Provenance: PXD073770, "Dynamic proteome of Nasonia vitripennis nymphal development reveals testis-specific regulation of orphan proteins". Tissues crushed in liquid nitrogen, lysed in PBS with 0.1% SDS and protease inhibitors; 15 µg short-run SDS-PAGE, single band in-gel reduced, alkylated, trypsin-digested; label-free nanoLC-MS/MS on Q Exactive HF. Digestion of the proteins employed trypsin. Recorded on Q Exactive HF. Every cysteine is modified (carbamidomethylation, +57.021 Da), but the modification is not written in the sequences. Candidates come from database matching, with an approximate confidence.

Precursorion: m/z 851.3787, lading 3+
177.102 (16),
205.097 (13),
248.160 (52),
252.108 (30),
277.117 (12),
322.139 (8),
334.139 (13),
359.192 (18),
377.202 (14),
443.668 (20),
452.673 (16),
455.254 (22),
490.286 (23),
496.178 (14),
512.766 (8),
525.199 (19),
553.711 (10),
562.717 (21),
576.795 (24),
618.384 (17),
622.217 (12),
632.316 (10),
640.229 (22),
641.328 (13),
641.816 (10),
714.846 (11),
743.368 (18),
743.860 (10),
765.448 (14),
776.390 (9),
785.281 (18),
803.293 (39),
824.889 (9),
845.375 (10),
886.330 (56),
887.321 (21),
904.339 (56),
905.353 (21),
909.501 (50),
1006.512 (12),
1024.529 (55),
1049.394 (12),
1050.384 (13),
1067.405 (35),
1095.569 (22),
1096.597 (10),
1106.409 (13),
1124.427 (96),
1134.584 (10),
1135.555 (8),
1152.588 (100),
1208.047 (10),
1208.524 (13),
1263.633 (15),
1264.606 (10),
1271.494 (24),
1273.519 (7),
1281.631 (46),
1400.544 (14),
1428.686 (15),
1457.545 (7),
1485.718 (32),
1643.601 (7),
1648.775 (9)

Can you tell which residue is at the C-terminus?
It is lysine (K).

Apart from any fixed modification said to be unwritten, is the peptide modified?
No, none to report.

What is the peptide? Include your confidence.
HNEDGSYTYGFEGADGSFKIETK
Match confidence: 99%
Close rivals: none close

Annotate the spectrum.
248.160 is y2; 377.202 is y3; 490.286 is y4; 618.384 is y5; 765.448 is y6; 909.501 is y8; 455.254 is y8^2+; 1024.529 is y9; 512.766 is y9^2+; 1095.569 is y10; 1152.588 is y11; 576.795 is y11^2+; 1281.631 is y12; 641.328 is y12^2+; 1428.686 is y13; 714.846 is y13^2+; 1485.718 is y14; 743.368 is y14^2+; 1648.775 is y15; 824.889 is y15^2+; 1208.047 is y22^2+; 252.108 is b2; 496.178 is b4; 640.229 is b6; 803.293 is b7; 904.339 is b8; 452.673 is b8^2+; 1067.405 is b9; 1124.427 is b10; 562.717 is b10^2+; 1271.494 is b11; 1400.544 is b12; 1457.545 is b13; 1643.601 is b15; 359.192 is y3-H2O; 1006.512 is y9-H2O; 1134.584 is y11-H2O; 1135.555 is y11-NH3; 1263.633 is y12-H2O; 1264.606 is y12-NH3; 632.316 is y12-H2O^2+; 622.217 is b6-H2O; 785.281 is b7-H2O; 886.330 is b8-H2O; 887.321 is b8-NH3; 443.668 is b8-H2O^2+; 1049.394 is b9-H2O; 1050.384 is b9-NH3; 525.199 is b9-H2O^2+; 1106.409 is b10-H2O; 553.711 is b10-H2O^2+; 845.375 is precursor-H2O^3+; 177.102 is int. GF-CO; 205.097 is int. GF; 277.117 is int. FE; 322.139 is int. TYG; 334.139 is int. GFE

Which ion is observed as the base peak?
m/z 1152.588 is labelled y11, which refers to the last 11 residues (GADGSFKIETK), charge 1+.

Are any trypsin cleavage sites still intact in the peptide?
Uncut after K19; total 1.